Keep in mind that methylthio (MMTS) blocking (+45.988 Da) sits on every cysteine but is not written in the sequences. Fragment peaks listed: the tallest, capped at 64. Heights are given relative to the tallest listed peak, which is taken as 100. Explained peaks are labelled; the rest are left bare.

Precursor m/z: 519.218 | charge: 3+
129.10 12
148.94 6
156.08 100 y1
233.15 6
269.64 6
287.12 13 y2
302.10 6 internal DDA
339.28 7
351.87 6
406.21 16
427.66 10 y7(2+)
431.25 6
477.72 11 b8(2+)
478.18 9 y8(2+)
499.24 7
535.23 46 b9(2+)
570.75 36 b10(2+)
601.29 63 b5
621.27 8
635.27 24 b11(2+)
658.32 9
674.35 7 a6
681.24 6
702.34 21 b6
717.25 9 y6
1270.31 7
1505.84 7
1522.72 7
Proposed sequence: RVTEDTHDDAEMH, confident, 99%
Matched intensity: 76% | Backbone bonds with an ion: 8 of 12 | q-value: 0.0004

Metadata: The origin of the sample is Marchantia polymorpha. For digestion, trypsin was used. Instrument = Orbitrap Exploris 480; fragmentation = HCD.